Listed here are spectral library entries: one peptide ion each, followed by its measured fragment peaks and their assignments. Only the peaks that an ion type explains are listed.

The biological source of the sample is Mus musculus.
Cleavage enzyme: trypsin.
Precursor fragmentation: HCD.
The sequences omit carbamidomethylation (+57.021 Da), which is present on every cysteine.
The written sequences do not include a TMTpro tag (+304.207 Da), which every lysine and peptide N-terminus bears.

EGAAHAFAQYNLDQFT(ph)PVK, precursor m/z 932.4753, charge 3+
647.441 | 100% = y3
451.320 | 88% = y1
421.228 | 84% = b6++
633.353 | 78% = b4
385.710 | 68% = b5++
494.763 | 58% = b7++
530.281 | 50% = b8++
594.310 | 46% = b9++
899.818 | 40% = p-H3PO4+++
730.479 | 38% = y4-H3PO4
770.412 | 37% = b5
110.071 | 33% = imm H
732.864 | 30% = b11++
841.449 | 26% = b6
877.547 | 23% = y5-H3PO4
846.919 | 22% = b13++
562.316 | 21% = b3
988.516 | 21% = b7
675.841 | 18% = b10++
742.417 | 18% = a5
1059.554 | 17% = b8
1187.614 | 14% = b9
305.215 | 13% = cleaved tag
550.388 | 12% = y2
1120.632 | 11% = y7-H3PO4
789.405 | 9% = b12++
434.257 | 8% = b1
605.359 | 8% = a4
534.321 | 7% = a3
724.350 | 7% = b11-NH3++
Est. probability: 0.99